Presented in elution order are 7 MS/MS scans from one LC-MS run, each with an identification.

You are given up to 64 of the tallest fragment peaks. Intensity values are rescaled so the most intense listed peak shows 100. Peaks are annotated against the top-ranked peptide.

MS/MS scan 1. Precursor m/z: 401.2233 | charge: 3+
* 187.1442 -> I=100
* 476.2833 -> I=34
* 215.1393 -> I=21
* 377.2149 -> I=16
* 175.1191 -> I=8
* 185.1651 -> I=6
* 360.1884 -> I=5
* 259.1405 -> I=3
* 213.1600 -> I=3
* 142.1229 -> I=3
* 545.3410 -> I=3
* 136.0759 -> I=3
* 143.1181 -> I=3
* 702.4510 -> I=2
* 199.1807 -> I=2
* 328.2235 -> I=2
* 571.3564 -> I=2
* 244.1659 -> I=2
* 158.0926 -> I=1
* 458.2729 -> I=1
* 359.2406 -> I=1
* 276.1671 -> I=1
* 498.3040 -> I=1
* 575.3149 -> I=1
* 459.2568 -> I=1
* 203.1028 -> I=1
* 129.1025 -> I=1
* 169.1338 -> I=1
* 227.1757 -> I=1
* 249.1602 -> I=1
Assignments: 158.0926 y1-NH3+ | 175.1191 y1+ | 359.2406 y3+ | 498.3040 b4+ | 575.3149 y5+
Leading candidate: RVLEESELAR (prob. 0.90)
Species: Homo sapiens
Residues the ladder does not order: R1-E4, S6-E7, L8-A9

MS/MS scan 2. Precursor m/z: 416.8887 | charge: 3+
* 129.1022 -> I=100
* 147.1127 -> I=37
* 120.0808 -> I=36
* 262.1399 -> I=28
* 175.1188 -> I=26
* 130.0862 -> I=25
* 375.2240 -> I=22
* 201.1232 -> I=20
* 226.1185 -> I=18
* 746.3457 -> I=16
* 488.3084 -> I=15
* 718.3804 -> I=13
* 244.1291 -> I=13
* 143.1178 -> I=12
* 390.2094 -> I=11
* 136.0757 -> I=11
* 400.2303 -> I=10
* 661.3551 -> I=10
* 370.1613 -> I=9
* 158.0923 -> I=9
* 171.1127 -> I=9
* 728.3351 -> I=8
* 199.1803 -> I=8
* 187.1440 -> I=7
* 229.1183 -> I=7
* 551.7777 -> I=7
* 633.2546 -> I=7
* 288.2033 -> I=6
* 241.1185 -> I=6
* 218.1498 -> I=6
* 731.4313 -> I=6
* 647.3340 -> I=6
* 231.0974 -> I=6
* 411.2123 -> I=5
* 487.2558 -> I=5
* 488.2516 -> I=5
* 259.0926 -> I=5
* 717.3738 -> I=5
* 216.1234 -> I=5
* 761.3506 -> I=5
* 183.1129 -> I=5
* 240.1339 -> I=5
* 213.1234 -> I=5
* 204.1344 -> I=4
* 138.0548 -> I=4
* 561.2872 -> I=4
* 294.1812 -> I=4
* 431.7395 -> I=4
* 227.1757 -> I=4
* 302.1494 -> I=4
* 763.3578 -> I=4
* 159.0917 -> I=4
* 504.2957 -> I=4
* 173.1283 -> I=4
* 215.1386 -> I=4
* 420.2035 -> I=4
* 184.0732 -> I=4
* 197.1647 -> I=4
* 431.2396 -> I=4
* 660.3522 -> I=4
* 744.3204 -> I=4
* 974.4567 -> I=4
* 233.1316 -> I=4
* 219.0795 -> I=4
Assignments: 129.1022 y1-H2O+ | 130.0862 y1-NH3+ | 147.1127 y1+ | 240.1339 b2-H2O+ | 241.1185 b2-NH3+ | 244.1291 y2-H2O+ | 262.1399 y2+ | 370.1613 b3-NH3+ | 375.2240 y3+ | 411.2123 precursor-NH3+++ | 431.7395 y7++ | 487.2558 y8-H2O++ | 488.2516 internal-MDKL | 488.3084 y4+ | 551.7777 b9++ | 633.2546 b5+ | 731.4313 y6+ | 744.3204 b6-NH3+ | 761.3506 b6+
Leading candidate: KEEMDKLLDK (prob. 0.99)
Species: Homo sapiens
Residues the ladder does not order: K1-E3

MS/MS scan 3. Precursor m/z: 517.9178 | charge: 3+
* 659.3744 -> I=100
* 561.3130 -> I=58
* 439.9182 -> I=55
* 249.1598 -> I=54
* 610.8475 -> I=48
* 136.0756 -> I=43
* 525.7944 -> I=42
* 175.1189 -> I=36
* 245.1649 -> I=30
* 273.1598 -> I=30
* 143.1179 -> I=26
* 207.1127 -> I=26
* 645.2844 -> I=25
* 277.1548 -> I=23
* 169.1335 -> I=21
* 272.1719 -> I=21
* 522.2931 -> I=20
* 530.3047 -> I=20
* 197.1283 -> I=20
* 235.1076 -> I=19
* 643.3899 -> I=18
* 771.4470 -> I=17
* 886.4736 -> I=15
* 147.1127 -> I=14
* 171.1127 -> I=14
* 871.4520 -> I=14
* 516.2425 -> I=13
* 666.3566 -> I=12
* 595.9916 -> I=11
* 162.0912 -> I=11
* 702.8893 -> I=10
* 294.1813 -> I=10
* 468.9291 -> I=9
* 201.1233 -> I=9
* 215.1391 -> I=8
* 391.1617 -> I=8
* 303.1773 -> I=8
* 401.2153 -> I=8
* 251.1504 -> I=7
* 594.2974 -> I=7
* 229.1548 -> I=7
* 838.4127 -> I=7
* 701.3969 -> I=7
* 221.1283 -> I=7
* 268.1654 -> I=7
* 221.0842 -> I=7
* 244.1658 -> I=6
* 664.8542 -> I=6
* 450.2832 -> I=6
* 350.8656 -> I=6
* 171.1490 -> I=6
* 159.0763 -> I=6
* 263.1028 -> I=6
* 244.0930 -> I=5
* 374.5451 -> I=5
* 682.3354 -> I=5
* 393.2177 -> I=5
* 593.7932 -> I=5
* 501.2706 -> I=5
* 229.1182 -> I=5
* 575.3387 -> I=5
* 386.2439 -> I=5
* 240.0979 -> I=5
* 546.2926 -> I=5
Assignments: 175.1189 y1+ | 450.2832 y3+ | 561.3130 y4-H2O+ | 666.3566 y5+ | 682.3354 y10++
Leading candidate: STLHNWM[Oxidation]SEFKR (prob. 0.90)
Species: Homo sapiens
Residues the ladder does not order: S1-T2, L3-M7, S8-E9, F10-K11
Probably co-isolated: YLLEDEPR [z=2] - 272.1719 y2+ | 277.1548 b2+ | 401.2153 y3+ | 516.2425 y4+ | 645.2844 y5+ | 871.4520 y7+

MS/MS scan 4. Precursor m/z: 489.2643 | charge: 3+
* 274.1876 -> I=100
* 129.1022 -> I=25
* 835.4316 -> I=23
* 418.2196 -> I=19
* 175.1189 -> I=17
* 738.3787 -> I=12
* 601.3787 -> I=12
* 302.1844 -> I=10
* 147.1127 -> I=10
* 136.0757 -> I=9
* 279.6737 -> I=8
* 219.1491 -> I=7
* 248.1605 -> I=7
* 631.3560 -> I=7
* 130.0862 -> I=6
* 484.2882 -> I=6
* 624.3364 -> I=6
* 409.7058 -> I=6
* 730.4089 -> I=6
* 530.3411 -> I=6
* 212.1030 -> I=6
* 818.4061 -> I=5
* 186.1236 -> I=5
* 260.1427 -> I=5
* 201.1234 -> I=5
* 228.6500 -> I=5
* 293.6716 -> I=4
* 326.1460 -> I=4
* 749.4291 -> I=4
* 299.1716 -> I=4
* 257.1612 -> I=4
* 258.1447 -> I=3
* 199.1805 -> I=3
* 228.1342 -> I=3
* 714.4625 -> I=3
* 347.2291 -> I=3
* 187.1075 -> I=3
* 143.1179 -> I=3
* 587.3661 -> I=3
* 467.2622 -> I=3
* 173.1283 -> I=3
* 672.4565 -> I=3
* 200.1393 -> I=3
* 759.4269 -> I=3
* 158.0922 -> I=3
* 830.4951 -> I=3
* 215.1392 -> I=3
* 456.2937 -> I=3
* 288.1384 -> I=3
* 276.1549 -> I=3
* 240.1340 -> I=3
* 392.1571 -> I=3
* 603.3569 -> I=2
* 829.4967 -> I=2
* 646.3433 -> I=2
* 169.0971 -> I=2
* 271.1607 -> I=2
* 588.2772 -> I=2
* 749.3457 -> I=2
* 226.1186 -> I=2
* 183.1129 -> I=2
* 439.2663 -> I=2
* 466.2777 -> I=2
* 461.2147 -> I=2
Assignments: 129.1022 y1-H2O+ | 130.0862 y1-NH3+ | 136.0757 imm. Y | 147.1127 y1+ | 169.0971 b2-NH3+ | 186.1236 b2+ | 248.1605 y2+ | 299.1716 internal-QGL | 326.1460 internal-PNN | 347.2291 y3+ | 392.1571 internal-NNY | 409.7058 y7-NH3++ | 418.2196 y7++ | 456.2937 a5+ | 466.2777 b5-H2O+ | 467.2622 b5-NH3+ | 484.2882 b5+ | 588.2772 internal-PNNYV | 624.3364 y5+ | 631.3560 b6+ | 738.3787 y6+ | 818.4061 y7-NH3+ | 835.4316 y7+
Leading candidate: GKQGLFPNNYVTK (prob. 0.99)
Species: Homo sapiens
Residues the ladder does not order: G1-K2, Q3-L5, N9-Y10

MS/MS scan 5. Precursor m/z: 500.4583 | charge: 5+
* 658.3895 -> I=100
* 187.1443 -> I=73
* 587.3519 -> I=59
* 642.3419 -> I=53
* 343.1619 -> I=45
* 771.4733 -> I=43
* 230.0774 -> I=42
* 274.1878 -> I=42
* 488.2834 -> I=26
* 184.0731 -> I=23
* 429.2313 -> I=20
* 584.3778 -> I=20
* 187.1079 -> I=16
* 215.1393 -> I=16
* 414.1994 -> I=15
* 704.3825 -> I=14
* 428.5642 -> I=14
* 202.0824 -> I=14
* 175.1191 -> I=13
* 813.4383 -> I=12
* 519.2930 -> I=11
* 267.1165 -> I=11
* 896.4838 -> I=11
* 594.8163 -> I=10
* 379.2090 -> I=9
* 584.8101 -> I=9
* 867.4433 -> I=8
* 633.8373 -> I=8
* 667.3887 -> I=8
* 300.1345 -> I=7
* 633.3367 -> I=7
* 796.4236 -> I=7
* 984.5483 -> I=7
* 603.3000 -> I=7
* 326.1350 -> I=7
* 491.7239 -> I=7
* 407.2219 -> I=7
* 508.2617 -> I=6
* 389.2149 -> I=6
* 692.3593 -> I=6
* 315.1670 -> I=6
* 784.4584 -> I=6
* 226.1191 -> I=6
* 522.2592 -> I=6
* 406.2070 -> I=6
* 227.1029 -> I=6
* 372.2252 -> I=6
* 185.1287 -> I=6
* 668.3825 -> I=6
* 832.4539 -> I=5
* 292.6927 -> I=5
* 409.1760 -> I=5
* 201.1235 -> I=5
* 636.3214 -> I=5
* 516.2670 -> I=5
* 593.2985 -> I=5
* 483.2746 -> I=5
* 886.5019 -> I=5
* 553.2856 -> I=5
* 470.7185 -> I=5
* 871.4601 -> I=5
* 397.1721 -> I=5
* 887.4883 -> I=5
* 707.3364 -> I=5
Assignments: 175.1191 y1+ | 379.2090 y3+ | 407.2219 y7++ | 508.2617 b13+++ | 516.2670 y4+ | 603.3000 y5+ | 667.3887 b6+ | 813.4383 y7+
Leading candidate: NRLPSVHPHHSM[Oxidation]LYPLSHGFR (prob. 0.90)
Species: Homo sapiens
Residues the ladder does not order: N1-V6, H7-L13, P15-L16, G19-F20
Probably co-isolated: NDLAVVDVR [z=2] - 230.0774 b2+ | 274.1878 y2+ | 343.1619 b3+ | 389.2149 y3+ | 414.1994 b4+ | 488.2834 y4+ | 587.3519 y5+ | 658.3895 y6+ | 771.4733 y7+ | 886.5019 y8+

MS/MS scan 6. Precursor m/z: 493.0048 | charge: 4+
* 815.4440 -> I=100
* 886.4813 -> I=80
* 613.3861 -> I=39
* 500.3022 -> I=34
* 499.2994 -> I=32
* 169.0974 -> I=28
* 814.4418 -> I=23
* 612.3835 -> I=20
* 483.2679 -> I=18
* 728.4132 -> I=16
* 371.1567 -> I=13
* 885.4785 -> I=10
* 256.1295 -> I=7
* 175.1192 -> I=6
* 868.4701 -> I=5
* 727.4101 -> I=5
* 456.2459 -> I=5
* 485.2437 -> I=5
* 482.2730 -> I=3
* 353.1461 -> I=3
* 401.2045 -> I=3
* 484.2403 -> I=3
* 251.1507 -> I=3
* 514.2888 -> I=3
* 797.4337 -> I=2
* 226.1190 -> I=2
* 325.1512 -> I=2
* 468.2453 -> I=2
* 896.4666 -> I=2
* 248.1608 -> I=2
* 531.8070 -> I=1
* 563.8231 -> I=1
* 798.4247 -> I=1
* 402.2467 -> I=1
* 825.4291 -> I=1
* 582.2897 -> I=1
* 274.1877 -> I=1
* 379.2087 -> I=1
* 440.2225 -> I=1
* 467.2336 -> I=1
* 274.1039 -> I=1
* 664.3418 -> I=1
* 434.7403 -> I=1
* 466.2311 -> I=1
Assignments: 248.1608 y2+ | 251.1507 b2+ | 379.2087 b3+ | 401.2045 b7++ | 468.2453 y4+ | 514.2888 b9++ | 563.8231 b10++ | 582.2897 y5+ | 664.3418 b6+
Leading candidate: IHQDGIHILVNM[Oxidation]NGYTK (prob. 0.90)
Species: Homo sapiens
Residues the ladder does not order: I1-H2, D4-I6, N11-M12, G14-Y15, T16-K17

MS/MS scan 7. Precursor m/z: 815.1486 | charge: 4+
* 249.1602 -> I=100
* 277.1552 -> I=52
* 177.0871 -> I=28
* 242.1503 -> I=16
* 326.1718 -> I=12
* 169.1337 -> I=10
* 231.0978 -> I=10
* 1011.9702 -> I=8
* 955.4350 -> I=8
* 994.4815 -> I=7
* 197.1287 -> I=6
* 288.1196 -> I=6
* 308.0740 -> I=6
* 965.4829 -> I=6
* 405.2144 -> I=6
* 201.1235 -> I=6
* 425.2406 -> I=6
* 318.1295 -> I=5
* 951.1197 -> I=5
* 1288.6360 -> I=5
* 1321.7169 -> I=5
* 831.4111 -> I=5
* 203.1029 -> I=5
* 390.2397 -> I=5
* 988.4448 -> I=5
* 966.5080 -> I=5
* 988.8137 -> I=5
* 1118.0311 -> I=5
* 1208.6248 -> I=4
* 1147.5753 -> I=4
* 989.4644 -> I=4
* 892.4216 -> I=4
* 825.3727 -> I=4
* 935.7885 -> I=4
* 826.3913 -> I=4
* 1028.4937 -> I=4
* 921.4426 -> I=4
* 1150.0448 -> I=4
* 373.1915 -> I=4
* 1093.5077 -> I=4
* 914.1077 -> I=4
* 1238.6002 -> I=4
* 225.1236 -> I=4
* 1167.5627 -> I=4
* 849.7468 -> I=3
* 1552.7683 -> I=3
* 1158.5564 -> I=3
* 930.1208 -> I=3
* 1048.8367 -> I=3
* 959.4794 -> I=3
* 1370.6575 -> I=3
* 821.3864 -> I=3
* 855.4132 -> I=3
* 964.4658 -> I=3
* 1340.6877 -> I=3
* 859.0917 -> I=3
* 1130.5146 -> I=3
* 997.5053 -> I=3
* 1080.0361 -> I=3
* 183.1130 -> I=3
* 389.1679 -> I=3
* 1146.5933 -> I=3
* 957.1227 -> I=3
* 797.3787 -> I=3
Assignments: 169.1337 internal-PV-CO | 177.0871 y2+ | 183.1130 internal-VT-H2O | 197.1287 internal-PV | 201.1235 internal-VT | 203.1029 internal-TE-CO | 231.0978 internal-TE | 242.1503 internal-LQ | 249.1602 a2+ | 277.1552 b2+ | 288.1196 y3-H2O+ | 318.1295 internal-MW | 326.1718 internal-PVE | 373.1915 internal-LQM | 389.1679 y4-H2O+ | 390.2397 b3+ | 405.2144 internal-YLQ | 425.2406 internal-PVEV | 831.4111 y8+ | 914.1077 y24+++ | 964.4658 b7+ | 994.4815 y26+++ | 997.5053 y19++ | 1048.8367 y27+++ | 1093.5077 b18++ | 1147.5753 y21++ | 1150.0448 b19++ | 1340.6877 y12+ | 1370.6575 y24++ | 1552.7683 y14+
Leading candidate: LYLQMWEHYAAGNKPDHMIKPVEVTESA (prob. 0.90)
Species: Homo sapiens
Residues the ladder does not order: M5-E7, H8-Y9, A10-K14, P15-D16, H17-M18, P21-E26, S27-A28

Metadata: The sample is from Homo sapiens. The study examines how ferroptosis-induced reactive oxygen species oxidise and activate O-GlcNAc transferase (OGT), which O-GlcNAcylates FOXK2 to drive SLC7A11 transcription and ferroptosis resistance in hepatocellular carcinoma. Immunoprecipitated FOXK2 and gel-purified OGT were digested and analysed by LC-MS/MS to map O-GlcNAcylation and oxidation sites. FOXK2 immunoprecipitates digested by S-Trap with trypsin/LysC; OGT gel bands in-gel trypsin digested, C8 ZipTip cleanup. nanoAcquity UPLC C18 nanoLC on Orbitrap Fusion Lumos; HCD-product-dependent EThcD for FOXK2, HCD for OGT. Conditions of this sample: material: gel band of OGT protein; extract: SDS-PAGE in-gel trypsin digest. Protein cleavage by trypsin. MS/MS on Orbitrap Fusion Lumos, fragmentation by HCD.